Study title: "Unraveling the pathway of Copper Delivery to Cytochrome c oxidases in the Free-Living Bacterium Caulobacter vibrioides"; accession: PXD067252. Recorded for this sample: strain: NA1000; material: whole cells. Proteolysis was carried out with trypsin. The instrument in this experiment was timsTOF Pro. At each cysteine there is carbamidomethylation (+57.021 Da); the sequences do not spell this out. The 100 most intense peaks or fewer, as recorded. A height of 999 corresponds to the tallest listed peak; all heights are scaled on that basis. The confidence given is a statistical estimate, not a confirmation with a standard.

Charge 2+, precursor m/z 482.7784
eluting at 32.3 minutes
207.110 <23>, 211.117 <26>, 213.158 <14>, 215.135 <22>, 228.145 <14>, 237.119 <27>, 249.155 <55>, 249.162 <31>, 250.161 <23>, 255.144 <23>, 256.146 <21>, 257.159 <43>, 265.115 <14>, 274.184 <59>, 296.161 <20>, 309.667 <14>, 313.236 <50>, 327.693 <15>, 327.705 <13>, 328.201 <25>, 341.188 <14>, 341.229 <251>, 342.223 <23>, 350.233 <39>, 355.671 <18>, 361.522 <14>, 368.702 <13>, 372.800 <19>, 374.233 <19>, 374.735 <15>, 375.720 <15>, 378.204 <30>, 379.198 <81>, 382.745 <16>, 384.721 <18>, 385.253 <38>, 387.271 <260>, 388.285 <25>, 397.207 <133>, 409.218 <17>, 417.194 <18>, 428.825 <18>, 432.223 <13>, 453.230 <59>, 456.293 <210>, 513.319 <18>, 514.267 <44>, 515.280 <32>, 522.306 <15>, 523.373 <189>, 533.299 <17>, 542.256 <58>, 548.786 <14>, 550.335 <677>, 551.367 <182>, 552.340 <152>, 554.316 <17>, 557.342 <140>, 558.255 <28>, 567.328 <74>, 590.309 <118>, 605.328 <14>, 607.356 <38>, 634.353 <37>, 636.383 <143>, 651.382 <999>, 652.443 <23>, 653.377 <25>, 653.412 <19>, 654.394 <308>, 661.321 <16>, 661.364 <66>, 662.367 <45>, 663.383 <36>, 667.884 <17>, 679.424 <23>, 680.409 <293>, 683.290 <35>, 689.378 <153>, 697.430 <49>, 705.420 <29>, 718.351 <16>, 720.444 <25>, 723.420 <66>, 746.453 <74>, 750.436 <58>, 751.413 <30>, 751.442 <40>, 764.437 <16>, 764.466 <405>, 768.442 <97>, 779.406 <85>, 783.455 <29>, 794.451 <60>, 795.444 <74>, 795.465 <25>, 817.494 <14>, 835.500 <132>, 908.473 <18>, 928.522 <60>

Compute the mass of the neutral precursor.
Neutral mass: 963.542 Da; formula: (m/z − 1.00728) × 2.

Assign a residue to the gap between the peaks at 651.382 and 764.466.
Taking the difference yields 113.084, in agreement with leucine or isoleucine (L/I), residue mass 113.084.

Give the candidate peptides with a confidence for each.
#1 EALTYIVR	99%

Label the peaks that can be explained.
274.184,y2+
387.271,y3+
550.335,y4+
651.382,y5+
764.466,y6+
835.500,y7+
257.159,y2-NH3+
634.353,y5-NH3+
746.453,y6-H2O+
817.494,y7-H2O+
296.161,b3-H2O+
397.207,b4-H2O+
378.204,internal LTY

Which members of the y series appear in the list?
y2, y3, y4, y5, y6 and y7.

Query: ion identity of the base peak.
m/z 651.382 = y5+; the last 5 residues (TYIVR), charge 1+.

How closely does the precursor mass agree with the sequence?
Theory gives m/z 482.7767; the error is then +3.4 ppm.